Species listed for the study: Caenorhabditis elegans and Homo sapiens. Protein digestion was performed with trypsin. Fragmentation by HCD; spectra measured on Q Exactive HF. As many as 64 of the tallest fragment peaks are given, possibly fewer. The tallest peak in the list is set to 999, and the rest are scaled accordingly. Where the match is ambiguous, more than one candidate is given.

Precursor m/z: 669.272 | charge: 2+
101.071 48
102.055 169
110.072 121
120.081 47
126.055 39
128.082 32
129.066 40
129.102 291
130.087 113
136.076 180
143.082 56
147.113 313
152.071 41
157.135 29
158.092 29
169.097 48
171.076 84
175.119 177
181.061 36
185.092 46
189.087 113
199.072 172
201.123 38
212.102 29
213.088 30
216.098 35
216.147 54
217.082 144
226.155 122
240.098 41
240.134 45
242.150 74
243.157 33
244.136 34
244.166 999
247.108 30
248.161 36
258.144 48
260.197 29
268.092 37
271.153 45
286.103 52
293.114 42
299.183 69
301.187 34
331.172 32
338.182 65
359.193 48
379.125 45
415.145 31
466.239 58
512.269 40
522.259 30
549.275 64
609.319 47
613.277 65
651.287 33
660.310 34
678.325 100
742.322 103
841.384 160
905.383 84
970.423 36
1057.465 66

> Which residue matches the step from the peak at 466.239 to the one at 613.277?
Observed difference: 147.038. Matching residue: methionine (M) with oxidation. Residue mass: 147.035.

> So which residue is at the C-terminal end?
It is arginine (R).

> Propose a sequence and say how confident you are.
1. ESSEYEM(ox)QYR (99%)

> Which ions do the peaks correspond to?
175.119 y1; 338.182 y2; 466.239 y3; 613.277 y4; 742.322 y5; 905.383 y6; 217.082 b2; 158.092 y1-NH3; 549.275 y4-CH4SO; 678.325 y5-CH4SO; 841.384 y6-CH4SO; 970.423 y7-CH4SO; 1057.465 y8-CH4SO; 199.072 b2-H2O; 286.103 b3-H2O; 415.145 b4-H2O; 102.055 a1; 189.087 a2; 101.071 imm(Q); 136.076 imm(Y)